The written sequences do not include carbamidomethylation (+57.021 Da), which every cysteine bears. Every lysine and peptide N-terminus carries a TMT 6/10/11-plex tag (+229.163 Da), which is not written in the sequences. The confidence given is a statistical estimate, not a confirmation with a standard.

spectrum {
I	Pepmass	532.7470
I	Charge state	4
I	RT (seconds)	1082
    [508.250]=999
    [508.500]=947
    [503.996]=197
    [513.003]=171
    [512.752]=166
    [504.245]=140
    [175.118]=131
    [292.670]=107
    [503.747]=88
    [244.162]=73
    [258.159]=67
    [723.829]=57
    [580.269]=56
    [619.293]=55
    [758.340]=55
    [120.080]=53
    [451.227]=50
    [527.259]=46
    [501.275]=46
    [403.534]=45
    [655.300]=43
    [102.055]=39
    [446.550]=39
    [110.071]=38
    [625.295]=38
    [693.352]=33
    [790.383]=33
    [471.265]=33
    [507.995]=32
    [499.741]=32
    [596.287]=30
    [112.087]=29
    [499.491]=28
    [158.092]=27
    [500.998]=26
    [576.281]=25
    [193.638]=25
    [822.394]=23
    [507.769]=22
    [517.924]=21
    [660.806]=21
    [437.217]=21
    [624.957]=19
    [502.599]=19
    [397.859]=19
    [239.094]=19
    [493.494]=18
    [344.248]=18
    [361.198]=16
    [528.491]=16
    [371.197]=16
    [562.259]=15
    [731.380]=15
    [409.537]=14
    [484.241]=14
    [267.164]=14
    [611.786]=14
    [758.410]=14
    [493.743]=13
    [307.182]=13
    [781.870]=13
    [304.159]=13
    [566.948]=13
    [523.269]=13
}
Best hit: RES[Phospho]HSERDELEFER (confidence 99%)
Monoisotopic mass: 2126.9585 Da
Mass error: +0.2 ppm
Matched intensity: 63%
Bond coverage: 11 of 13
Protein: Serine/threonine-protein kinase MRCK alpha isoform X1 (cdc42bpaa, A0AC58HQI4)
Neutral mass: 2126.959 Da
Labelled peaks: precursor-H3PO4++++ at 508.250; precursor-H3PO4++++ isotope at 508.500; y1+ at 175.118; b3-H3PO4++ at 292.670; b2++ at 258.159; y11++ at 723.829; y4+ at 580.269; y12-H3PO4++ at 758.340; immonium F at 120.080; y3+ at 451.227; y10++ at 655.300; immonium E at 102.055; immonium H at 110.071; y5+ at 693.352; b11-H3PO4++ at 790.383; immonium R-NH3 at 112.087; y1-NH3+ at 158.092; b1++ at 193.638; y6+ at 822.394; b4-H3PO4++ at 361.198; precursor-NH3++++ at 528.491; y4-H2O+ at 562.259; y9++ at 611.786; y2+ at 304.159

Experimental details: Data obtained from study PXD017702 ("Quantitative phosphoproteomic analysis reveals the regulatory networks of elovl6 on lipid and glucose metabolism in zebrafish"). The sample analysed here came from Danio rerio. Experimental condition: material: liver; extract: IMAC phosphopeptide enrichment; tmt mix: wild type and elovl6 knockout livers. Proteins were proteolysed with trypsin. For these measurements the instrument was Q Exactive Plus and fragmentation was done by HCD.